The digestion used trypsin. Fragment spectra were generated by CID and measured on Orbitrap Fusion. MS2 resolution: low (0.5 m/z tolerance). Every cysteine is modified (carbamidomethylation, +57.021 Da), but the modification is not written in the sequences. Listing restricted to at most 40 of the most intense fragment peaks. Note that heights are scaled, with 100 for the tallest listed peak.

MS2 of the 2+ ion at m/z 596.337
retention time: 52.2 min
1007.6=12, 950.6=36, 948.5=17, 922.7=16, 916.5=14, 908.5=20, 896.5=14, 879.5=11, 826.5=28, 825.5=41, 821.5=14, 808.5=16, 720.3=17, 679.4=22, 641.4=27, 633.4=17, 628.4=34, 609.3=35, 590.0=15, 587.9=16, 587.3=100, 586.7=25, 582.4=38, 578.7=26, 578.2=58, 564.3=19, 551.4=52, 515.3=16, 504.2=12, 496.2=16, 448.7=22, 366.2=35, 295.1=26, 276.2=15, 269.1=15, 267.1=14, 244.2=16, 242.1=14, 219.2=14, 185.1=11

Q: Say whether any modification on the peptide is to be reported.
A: No modifications to list.

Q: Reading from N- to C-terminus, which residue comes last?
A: The residue is lysine (K).

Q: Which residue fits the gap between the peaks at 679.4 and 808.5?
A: Measured gap 129.1 versus residue mass 129.0: a match to glutamate (E).

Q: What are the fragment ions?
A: 244.2 (y2), 551.4 (y5), 679.4 (y7), 808.5 (y8), 879.5 (y9), 950.6 (y10), 242.1 (b2), 641.4 (b7), 948.5 (b10), 295.1 (b3-H2O), 366.2 (b4-H2O), 496.2 (b5-NH3), 720.3 (b8-H2O), 587.3 (precursor-H2O^2)

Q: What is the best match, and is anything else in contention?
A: LQAAEGAPPLPK
Estimated confidence: near certain
Alternatives: none in contention

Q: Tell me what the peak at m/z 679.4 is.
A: Peak at m/z 679.4, assigned y7: the last 7 residues (GAPPLPK), charge 1+.

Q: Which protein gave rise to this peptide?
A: adenosine deaminase (AB1Y20_004043, A0AB34J9G0), residues 352 to 363.

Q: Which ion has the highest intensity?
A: That peak, m/z 587.3, is precursor-H2O^2: the whole peptide after loss of water.